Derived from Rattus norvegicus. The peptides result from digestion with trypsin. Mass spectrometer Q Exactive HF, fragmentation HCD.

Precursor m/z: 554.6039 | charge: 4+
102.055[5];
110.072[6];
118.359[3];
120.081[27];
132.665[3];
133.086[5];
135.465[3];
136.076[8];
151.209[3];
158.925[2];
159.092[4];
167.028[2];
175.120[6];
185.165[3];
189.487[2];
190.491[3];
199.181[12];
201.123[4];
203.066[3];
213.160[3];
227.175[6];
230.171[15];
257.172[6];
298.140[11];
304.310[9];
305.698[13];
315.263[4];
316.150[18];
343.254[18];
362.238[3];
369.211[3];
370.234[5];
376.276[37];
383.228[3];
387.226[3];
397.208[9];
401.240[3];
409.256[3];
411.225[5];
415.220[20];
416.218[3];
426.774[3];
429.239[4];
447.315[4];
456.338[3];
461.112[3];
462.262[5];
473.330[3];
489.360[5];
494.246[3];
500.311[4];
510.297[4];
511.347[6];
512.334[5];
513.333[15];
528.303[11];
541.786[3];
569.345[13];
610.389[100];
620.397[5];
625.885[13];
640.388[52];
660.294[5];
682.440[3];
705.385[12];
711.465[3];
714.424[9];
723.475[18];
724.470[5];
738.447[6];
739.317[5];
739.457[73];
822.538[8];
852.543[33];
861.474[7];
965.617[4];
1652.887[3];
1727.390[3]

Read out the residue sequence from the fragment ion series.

Neutral mass 2214.386 Da (precursor m/z 554.6039, 4+).

From a start of water plus a proton (19.018), the y ions read from the C-terminal end:
y1 376.276: +357.258 = K(+229.16)
y2 513.333: +137.057 = H
y3 610.389: +97.056 = P
y4 723.475: +113.086 = L/I
y5 822.538: +99.063 = V
What remains between the final y ion and the whole peptide (MH+)? 1392.86 = a gap of unknown composition

b series, read from the N-terminus, starting from a proton (1.007):
b1 343.254: +342.247 = L/I with the terminal +229.16
b3 511.347: +168.093 = a gap that could be A + P
b4 640.388: +129.041 = E
b5 739.457: +99.069 = V
b6 852.543: +113.086 = L/I
b7 965.617: +113.074 = L/I

Across the two ladders, b 965.617 to the complement of y 822.538: 428.25 = a gap of unknown composition

That gives [+229.1629]-L(168.093 Da)EVLL(428.25 Da)VLPHK[+229.1629]; these steps do not settle the rest. L = Leu or Ile.

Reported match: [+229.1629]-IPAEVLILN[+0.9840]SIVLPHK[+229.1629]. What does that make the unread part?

Gap 168.093 -> PA (168.090)
Gap 428.25 -> LN[+0.9840]SI (428.227)
Peptide mass: 2214.376 Da (calculated).

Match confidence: 85%
Peak annotations: 610.389 [y3]; 739.457 [b5]; 640.388 [b4]; 376.276 [y1]; 852.543 [b6]; 415.220 [internal N[+0.9840]SIV]; 723.475 [y4]; 316.150 [internal LN[+0.9840]S]; 343.254 [b1]; 513.333 [y2]; 230.171 [whole tag]; 625.885 [y9^2]; 569.345 [y8^2]; 305.698 [y3^2]; 199.181 [internal LI-CO]; 298.140 [internal PAE]; 397.208 [internal PAEV]; 822.538 [y5]; 257.172 [y2^2]; 511.347 [b3]; 110.072 [imm(H)]; 227.175 [internal LI]; 102.055 [imm(E)]; 510.297 [internal PAEVL]; 965.617 [b7]; 315.263 [a1]; 201.123 [internal SI]; 429.239 [internal ILN[+0.9840]S]; 185.165 [internal VL-CO]; 711.465 [a5]; 213.160 [internal VL]; 682.440 [y10^2]; 203.066 [internal N[+0.9840]S]; 362.238 [y4^2]